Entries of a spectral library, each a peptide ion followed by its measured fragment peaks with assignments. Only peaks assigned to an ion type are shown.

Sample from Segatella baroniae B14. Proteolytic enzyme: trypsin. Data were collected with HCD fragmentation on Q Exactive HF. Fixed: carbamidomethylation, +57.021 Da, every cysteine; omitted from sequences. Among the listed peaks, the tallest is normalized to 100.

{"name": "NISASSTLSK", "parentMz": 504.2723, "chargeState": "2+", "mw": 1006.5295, "peaks": [[84.081,6,"immonium K-NH3"],[86.097,35,"immonium L/I"],[87.056,3,"a1"],[129.102,10,"y1-H2O"],[130.086,3,"y1-NH3"],[147.113,6,"y1"],[200.140,100,"a2"],[228.134,15,"b2"],[234.145,8,"y2"],[347.231,4,"y3"],[535.311,3,"y5"],[622.341,6,"y6"],[693.379,7,"y7"],[762.402,3,"y8-H2O"],[780.410,41,"y8"]]}
Assignment confidence: very strong, 99%

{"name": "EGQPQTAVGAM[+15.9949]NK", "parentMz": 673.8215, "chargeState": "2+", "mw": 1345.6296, "peaks": [[101.071,46,"immonium Q"],[102.055,8,"a1"],[129.066,23,"internal-GA"],[129.102,11,"y1-H2O"],[130.087,9,"y1-NH3"],[147.113,9,"y1"],[169.061,18,"b2-H2O"],[186.088,30,"internal-GQ"],[187.071,7,"b2"],[226.119,43,"internal-QP"],[261.156,7,"y2"],[297.119,38,"b3-H2O"],[315.130,20,"b3"],[327.167,19,"internal-PQT"],[398.204,9,"internal-PQTA"],[408.194,10,"y3"],[459.228,9,"y9-H2O++"],[472.250,13,"y5-CH4SO"],[497.275,7,"internal-PQTAV"],[507.756,20,"y10-H2O++"],[516.762,74,"y10++"],[536.252,49,"y5"],[571.320,7,"y6-CH4SO"],[571.787,12,"y11-H2O++"],[635.318,33,"y6"],[642.361,7,"y7-CH4SO"],[706.354,32,"y7"],[743.404,15,"y8-CH4SO"],[807.402,52,"y8"],[918.430,11,"y9-NH3"],[935.462,12,"y9"],[968.520,46,"y10-CH4SO"],[1032.516,100,"y10"]]}
Assignment confidence: very strong, 99%